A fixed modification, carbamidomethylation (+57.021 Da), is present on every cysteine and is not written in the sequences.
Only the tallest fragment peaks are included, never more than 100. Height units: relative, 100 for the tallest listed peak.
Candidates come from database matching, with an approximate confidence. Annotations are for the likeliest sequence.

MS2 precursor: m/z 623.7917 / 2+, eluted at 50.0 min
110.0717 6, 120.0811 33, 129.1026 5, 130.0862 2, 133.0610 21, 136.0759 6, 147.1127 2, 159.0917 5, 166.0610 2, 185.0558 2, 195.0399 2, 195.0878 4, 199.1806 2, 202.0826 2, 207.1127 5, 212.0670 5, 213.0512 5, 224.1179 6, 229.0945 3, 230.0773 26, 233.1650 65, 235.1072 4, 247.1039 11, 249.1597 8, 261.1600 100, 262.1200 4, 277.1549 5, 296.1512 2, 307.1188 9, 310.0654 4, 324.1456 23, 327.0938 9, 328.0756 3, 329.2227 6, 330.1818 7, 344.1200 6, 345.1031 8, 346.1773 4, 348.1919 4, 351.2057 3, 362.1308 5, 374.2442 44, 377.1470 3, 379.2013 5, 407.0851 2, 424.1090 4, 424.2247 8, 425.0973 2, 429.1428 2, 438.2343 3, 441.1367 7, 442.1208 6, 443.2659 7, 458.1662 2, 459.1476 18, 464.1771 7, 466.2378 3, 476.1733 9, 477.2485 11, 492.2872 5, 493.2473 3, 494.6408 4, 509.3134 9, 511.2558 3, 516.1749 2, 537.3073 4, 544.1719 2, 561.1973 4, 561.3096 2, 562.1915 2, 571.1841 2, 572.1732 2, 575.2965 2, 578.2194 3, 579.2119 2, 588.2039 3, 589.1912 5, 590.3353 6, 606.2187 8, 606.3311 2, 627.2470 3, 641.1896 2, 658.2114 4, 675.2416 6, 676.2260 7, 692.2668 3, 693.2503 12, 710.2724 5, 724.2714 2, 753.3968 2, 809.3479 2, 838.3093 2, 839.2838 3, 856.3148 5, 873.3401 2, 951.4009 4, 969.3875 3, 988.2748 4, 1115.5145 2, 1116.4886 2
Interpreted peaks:
261.1600  b2
233.1650  a2
374.2442  b3
120.0811  imm(F)
230.0773  y2-NH3
133.0610  y1
459.1476  y4-NH3
693.2503  y6-NH3
247.1039  y2
509.3134  a4
476.1733  y4
249.1597  int LY-CO
345.1031  y3-NH3
424.2247  int FLY
606.2187  y5-NH3
464.1771  int SFND
344.1200  y3-H2O
136.0759  imm(Y)
277.1549  int LY
362.1308  y3
207.1127  int SF-CO
710.2724  y6
856.3148  y7-NH3
262.1200  int FN
235.1072  int SF
537.3073  b4
692.2668  y6-H2O
969.3875  y8-NH3
229.0945  y2-H2O
377.1470  int FND
511.2558  int FLYS
873.3401  y7
753.3968  b6-H2O
606.3311  b5-H2O
458.1662  y4-H2O
Top hit: LFLYSFNDNN
Est. probability: 0.99
Alternatives: none close
Modifications: none; Calculated mass: 1245.5666 Da; Precursor neutral mass: 1245.569 Da

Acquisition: Sample from Homo sapiens. Spectra were acquired by HCD fragmentation.